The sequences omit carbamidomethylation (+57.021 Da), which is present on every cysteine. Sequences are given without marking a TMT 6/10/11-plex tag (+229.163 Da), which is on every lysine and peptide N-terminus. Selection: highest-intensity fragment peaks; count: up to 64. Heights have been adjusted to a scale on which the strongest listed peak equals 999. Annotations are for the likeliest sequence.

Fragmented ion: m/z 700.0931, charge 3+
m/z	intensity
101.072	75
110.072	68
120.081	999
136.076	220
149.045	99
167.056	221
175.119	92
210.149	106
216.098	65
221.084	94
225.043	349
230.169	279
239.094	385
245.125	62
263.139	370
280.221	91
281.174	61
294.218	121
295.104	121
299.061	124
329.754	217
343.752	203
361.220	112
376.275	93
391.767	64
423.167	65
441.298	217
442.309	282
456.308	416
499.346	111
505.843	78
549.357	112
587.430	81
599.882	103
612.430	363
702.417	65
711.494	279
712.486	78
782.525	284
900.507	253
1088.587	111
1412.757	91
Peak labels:
175.119 y1 +R
361.220 y3 +VS
702.417 y6 +LVE
900.507 y8 +PT
1088.587 y10 +ST
1412.757 y13 +PQV
587.430 b1 +K
294.218 b1^2
343.752 b2^2 +V
456.308 b4^2 +PQ
505.843 b5^2 +V
549.357 b6^2 +S
599.882 b7^2 +T
245.125 y2-NH3
101.072 imm(Q)
230.169 cleaved tag
Best candidate: KVPQVSTPTLVEVSR (99%)
Modified residues: only the fixed ones
Formula: C88[13C]8H166N22[15N]2O27
Monoisotopic mass: 2097.2563 Da
Precursor error: +0.5 ppm
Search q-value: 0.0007
Precursor neutral mass: 2097.257 Da

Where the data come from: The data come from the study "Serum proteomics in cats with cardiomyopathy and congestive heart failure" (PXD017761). The sample is from Felis catus. The protease here was trypsin. Acquisition instrument: Q Exactive.